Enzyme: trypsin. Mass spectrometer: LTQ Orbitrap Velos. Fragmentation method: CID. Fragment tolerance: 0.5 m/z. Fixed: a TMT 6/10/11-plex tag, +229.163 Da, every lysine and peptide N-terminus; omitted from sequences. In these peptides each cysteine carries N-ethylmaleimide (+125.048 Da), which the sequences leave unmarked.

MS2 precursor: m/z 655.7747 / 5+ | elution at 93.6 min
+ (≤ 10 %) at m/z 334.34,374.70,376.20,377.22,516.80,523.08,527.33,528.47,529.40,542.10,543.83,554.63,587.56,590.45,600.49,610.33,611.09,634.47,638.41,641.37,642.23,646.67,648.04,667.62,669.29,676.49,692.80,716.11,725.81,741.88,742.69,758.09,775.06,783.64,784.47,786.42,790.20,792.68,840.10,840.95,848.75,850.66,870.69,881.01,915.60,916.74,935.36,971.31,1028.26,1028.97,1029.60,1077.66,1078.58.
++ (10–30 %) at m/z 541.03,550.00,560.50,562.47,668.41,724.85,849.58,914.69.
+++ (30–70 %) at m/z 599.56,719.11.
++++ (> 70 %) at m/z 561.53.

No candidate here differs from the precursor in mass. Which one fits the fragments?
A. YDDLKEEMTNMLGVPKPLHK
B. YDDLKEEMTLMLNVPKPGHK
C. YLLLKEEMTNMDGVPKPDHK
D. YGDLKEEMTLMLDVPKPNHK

Candidate B. b and y ions with a match: 10 for A, 18 for B, 11 for C and 4 for D.

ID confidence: 98%
Annotated peaks:
ion	m/z
y1	376.20
y6^2+	561.53
y4 or b7-H2O^2+	667.62
y8^2+	668.41
y9^2+	724.85
b9-H2O^2+	783.64
b11^2+	914.69
b13^2+	1028.26
b14^2+	1077.66